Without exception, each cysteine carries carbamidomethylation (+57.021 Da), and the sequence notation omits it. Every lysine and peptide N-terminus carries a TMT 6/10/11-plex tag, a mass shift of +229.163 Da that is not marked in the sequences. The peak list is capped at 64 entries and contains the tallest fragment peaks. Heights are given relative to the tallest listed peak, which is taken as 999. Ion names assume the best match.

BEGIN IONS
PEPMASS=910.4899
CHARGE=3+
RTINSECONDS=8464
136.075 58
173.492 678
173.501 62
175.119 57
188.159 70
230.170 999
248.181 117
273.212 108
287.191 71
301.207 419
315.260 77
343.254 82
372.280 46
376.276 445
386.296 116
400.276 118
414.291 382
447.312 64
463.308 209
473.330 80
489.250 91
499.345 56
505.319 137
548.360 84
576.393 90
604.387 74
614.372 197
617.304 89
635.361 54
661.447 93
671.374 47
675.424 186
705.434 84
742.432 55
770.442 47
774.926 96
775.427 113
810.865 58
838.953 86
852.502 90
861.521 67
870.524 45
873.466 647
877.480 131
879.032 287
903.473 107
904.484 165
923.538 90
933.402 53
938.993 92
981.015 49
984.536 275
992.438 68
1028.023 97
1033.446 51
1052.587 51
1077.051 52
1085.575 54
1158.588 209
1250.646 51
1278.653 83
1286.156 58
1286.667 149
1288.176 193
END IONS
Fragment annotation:
mz,ion
376.276,y1 +K
505.319,y2 +E
604.387,y3 +V
675.424,y4 +A
877.480,y6 +SD
873.466,y13++
1158.588,y18++
301.207,b1 +A
414.291,b2 +L
671.374,b4 +PC
770.442,b5 +V
984.536,b7 +VD
1028.023,b16++
273.212,a1
386.296,a2
904.484,p-H2O+++
230.170,intact tag
ID: ALPCVVDVRDEQQISDAVEK
Assignment confidence: 0.99
Backbone bonds with an ion: 10 of 19; Residues the ladder does not order: P3-C4, V6-D7, V8-I14, S15-D16

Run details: The specimen is from Sus scrofa domesticus. The study asks how low cumulative doses of doxorubicin affect the myocardium of pigs with pre-existing left ventricular pressure overload from aortic banding. Sixteen pigs were split into control, doxorubicin, banding and banding plus doxorubicin groups, and the heart tissue was analysed by TMT10plex quantitative proteomics, with groups mixed within each multiplex run. Experimental condition: strain: Large White; material: myocardial tissue. Cleaved with trypsin. Acquired on Orbitrap Fusion with HCD.